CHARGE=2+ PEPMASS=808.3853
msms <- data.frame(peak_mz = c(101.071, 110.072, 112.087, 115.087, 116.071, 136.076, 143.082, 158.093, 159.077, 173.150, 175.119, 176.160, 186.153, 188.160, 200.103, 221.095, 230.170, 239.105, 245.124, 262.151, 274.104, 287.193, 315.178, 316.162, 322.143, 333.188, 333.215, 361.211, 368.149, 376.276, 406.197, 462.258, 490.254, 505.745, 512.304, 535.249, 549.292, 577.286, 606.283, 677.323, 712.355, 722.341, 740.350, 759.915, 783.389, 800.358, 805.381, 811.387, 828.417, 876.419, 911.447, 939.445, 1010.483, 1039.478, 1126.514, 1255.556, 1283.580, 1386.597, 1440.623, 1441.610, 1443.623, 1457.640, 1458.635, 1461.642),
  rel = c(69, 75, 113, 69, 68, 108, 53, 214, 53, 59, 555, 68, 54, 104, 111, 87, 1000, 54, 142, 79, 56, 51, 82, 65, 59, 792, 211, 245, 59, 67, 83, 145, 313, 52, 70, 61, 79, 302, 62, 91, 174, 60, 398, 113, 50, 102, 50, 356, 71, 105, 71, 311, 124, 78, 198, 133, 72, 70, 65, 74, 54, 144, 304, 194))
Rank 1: [TMT6plex]-MESYAQAASDASR
Reliability: 99%
Competing matches: nothing close
Modifications: a TMT 6/10/11-plex tag on the N-terminus
Chemical formula: C63[13C]4H107N18[15N]O25S
Precursor mass error: +3.1 ppm
Share of listed intensity explained: 77%
Bond coverage: 11 of 12
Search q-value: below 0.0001
From protein: Protein unc-45 homolog B (Unc45b, Q8CGY6)
Residues: 56-68
Organism: Mus musculus
Measured neutral mass: 1614.756 Da
Fragment annotation:
  101.071 imm(Q)
  112.087 imm(R-NH3)
  115.087 int(AA-CO)
  136.076 imm(Y)
  143.082 int(AA)
  158.093 y1-NH3
  159.077 int(AS)
  175.119 y1
  200.103 int(AQ)
  230.170 whole tag
  245.124 y2-NH3
  262.151 y2
  274.104 int(ASD)
  315.178 y3-H2O
  316.162 y3-NH3
  322.143 int(SYA)
  333.188 y3
  333.215 a1
  361.211 b1
  462.258 a2
  490.254 b2
  535.249 y5
  549.292 a3
  577.286 b3
  606.283 y6
  677.323 y7
  712.355 a4
  722.341 b4-H2O
  740.350 b4
  783.389 a5
  805.381 y8
  811.387 b5
  876.419 y9
  911.447 a6
  939.445 b6
  1010.483 b7
  1039.478 y10
  1126.514 y11
  1255.556 y12
  1283.580 b10

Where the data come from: Sample: Mus musculus. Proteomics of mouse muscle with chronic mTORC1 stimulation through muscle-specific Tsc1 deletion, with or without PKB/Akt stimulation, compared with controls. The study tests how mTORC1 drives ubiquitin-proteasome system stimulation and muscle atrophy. Sample conditions: material: skeletal muscle. The digestion used trypsin. Instrument used: Q Exactive HF.